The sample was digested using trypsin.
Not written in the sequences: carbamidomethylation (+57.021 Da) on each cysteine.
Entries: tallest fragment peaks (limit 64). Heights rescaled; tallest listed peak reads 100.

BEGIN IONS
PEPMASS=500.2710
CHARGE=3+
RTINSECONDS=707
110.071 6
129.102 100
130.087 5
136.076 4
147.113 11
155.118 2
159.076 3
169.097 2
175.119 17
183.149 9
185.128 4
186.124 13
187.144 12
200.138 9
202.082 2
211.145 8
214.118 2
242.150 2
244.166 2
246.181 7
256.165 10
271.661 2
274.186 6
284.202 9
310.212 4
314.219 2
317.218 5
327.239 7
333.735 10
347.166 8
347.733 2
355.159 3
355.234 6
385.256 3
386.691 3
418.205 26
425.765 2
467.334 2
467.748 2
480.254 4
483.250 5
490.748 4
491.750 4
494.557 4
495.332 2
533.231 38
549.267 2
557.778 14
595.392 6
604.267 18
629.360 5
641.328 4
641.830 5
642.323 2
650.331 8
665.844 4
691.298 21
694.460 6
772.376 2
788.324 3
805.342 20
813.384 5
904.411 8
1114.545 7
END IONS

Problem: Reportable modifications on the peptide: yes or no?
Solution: Modifications to report: none.

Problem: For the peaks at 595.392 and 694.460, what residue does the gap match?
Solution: Difference 99.068, in line with valine (V) (residue mass 99.068).

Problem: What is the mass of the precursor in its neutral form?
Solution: A neutral mass of 1497.791 Da follows from (m/z − 1.00728) × 3.

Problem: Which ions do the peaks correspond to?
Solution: internal SA = 159.076; y1 = 175.119; internal PI-CO = 183.149; internal KG = 186.124; b2 = 200.138; internal NS = 202.082; internal PI = 211.145; internal VN = 214.118; internal PIV = 310.212; internal KGK = 314.219; y3 = 347.166; b7^2 = 347.733; b4 = 385.256; y4 = 418.205; y5 = 533.231; y11-NH3^2 = 549.267; y11^2 = 557.778; b6 = 595.392; y6 = 604.267; y13-H2O^2 = 641.328; y13-H2O^2 13C = 641.830; y13^2 = 650.331; y7 = 691.298; b7 = 694.460; y8-NH3 = 788.324; y8 = 805.342; y9 = 904.411; y11 = 1114.545

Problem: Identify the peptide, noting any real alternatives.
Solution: AKGKPIVNSADAGDR
ID confidence: almost certain

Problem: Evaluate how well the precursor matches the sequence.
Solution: Against the calculated m/z of 500.2706, the error is +0.8 ppm.

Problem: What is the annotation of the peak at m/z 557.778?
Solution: Ion y11^2 is the peak at m/z 557.778: the last 11 residues (PIVNSADAGDR), charge 2+.

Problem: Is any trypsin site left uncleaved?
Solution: 1 in total, after K2.